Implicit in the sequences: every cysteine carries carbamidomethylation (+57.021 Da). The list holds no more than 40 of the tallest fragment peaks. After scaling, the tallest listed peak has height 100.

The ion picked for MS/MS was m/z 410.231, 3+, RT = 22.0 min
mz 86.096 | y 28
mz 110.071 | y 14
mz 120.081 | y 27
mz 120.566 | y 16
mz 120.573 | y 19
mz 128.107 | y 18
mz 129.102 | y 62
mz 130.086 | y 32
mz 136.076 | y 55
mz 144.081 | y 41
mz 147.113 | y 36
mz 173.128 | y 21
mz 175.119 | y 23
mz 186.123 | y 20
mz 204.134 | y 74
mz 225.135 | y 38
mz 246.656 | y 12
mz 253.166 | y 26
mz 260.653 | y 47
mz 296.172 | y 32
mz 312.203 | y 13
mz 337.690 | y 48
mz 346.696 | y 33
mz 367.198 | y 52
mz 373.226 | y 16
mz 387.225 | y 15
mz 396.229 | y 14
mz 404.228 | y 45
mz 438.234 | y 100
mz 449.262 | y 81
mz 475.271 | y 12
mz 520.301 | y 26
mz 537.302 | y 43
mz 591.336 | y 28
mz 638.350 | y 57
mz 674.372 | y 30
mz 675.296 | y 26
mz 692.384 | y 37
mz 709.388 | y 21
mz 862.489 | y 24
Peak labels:
- y1, 147.11
- y2, 204.13
- y3, 367.20
- y4, 438.23
- y5, 537.30
- y6, 638.35
- y7, 709.39
- b2, 312.20
- b3, 449.26
- b3++, 225.14
- b4, 520.30
- b4++, 260.65
- b5, 591.34
- b5++, 296.17
- b6, 692.38
- b6++, 346.70
- b7++, 396.23
- b8, 862.49
- y1-H2O, 129.10
- y1-NH3, 130.09
- y2-H2O, 186.12
- b6-H2O, 674.37
- b6-H2O++, 337.69
- b7-H2O++, 387.23
- a1, 128.11
- parent-H2O+++, 404.23
- imm(L/I), 86.10
- imm(H), 110.07
- imm(Y), 136.08
Possible sequences:
  (ac)-IRHAATVAYGK [probable, 90%]
PTMs: acetylation on the N-terminus
Elemental formula: C55H89N17O15
Monoisotopic mass: 1227.6724 Da
Explained intensity: 82%
Cleavages seen: 9 of 10
Organism: Caenorhabditis elegans
Measured neutral mass: 1227.671 Da
Residues whose order the peaks leave open: I1-R2

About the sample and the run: Taxonomy: Caenorhabditis elegans. The study asks how the C. elegans dosage compensation condensin IDC is recruited to the X chromosomes and identifies SDC-3 as an adaptor binding the DPY-27 elbow. Purified recombinant condensin IDC subcomplexes and SDC-3 fragments were cross-linked with BS3 and analysed by cross-linking mass spectrometry to support cryo-EM structural modelling. The enzyme used for digestion was trypsin. Data acquired on Orbitrap Ascend.